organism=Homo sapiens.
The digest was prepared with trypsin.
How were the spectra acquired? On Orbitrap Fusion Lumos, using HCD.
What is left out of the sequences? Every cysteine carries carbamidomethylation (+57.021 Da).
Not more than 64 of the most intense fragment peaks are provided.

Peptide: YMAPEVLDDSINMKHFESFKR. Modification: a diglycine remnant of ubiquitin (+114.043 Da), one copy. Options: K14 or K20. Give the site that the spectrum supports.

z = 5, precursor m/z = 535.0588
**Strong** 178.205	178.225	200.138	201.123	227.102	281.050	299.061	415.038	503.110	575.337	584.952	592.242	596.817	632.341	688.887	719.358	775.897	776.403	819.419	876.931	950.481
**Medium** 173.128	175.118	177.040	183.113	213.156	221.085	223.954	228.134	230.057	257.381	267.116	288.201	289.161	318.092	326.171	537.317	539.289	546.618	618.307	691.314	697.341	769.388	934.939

Ion evidence (y4 at 537.317 and y7 at 950.481) fits K14, not K20. The modification lies on K14, hence YMAPEVLDDSINMK[+114.0429]HFESFKR.

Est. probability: 0.99
Assignments: 719.358: y10++ | 819.419: y12++ | 596.817: y8++ | 876.931: y13++ | 592.242: b5 | 950.481: y7 | 776.403: y11++ isotope | 584.952: y13+++ | 775.897: y11++ | 691.314: b6 | 318.092: internal DDS | 326.171: internal PEV | 537.317: y4 | 267.116: a2 | 175.118: y1 | 769.388: y18+++ | 546.618: y12+++